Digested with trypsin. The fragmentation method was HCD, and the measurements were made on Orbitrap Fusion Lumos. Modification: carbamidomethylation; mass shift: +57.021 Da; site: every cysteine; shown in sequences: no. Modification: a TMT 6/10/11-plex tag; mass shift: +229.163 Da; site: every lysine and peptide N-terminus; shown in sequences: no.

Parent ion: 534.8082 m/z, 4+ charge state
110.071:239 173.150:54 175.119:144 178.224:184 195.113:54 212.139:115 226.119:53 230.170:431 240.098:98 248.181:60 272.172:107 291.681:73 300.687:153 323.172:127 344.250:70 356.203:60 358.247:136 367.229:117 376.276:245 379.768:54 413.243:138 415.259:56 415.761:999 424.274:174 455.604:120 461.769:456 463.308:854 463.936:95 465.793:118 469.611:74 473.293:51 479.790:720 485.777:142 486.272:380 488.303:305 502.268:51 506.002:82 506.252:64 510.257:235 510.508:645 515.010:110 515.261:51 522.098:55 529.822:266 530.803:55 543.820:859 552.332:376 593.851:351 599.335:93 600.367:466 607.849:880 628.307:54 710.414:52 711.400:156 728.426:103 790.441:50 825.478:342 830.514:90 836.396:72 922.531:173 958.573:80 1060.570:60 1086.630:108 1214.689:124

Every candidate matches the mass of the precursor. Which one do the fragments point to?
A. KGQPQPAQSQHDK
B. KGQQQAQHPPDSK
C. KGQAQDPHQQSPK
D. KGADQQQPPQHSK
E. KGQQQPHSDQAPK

Choice D (KGADQQQPPQHSK).

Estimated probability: 99%
Ion assignments: y1 at 376.276, y2 at 463.308, y3 at 600.367, y3++ at 300.687, y4 at 728.426, y5 at 825.478, y5++ at 413.243, y6 at 922.531, y6++ at 461.769, b3++ at 358.247, b4 at 830.514, b4++ at 415.761, b5 at 958.573, b5++ at 479.790, b6 at 1086.630, b6++ at 543.820, b7 at 1214.689, b7++ at 607.849, y3-H2O++ at 291.681, y4-H2O at 710.414, y4-NH3 at 711.400, y4-NH3++ at 356.203, b7-NH3++ at 599.335, int PP at 195.113, int QP at 226.119, int QPP at 323.172, imm H at 110.071, whole tag at 230.170